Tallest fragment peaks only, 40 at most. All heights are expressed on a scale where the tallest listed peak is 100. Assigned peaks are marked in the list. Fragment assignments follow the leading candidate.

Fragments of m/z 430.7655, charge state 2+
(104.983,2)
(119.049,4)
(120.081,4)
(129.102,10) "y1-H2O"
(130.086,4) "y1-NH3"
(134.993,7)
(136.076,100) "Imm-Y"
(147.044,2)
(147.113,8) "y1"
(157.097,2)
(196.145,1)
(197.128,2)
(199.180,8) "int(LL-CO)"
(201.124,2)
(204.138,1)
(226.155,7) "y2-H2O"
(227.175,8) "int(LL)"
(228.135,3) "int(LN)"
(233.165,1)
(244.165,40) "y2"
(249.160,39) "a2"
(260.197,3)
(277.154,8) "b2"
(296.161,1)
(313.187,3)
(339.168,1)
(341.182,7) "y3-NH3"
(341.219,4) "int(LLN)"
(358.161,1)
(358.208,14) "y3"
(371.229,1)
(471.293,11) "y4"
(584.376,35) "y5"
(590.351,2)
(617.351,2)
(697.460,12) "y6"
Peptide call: YLLLNPK
Conf.: near certain
Mods: none | Formula: C42H69N9O10 | Calculated mass: 859.5167 Da | Mass error: -0.3 ppm | Bond coverage: 6 of 6 | Protein: Transcription elongation regulator 1 (TCERG1, O14776) | Residues: 694-700 | Species: Homo sapiens | Measured neutral mass: 859.516 Da

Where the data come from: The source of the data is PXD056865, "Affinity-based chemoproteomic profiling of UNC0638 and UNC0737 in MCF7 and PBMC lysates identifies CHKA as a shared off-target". Sample organism: Homo sapiens. The sample: strain: MCF7; material: whole cell lysate; extract: affinity pull-down on immobilised UNC0965 (biotinylated UNC0638). Proteolysis: trypsin. These spectra were measured on Q Exactive. Where isotope peaks gave a fragment's charge, it was converted to its singly charged m/z.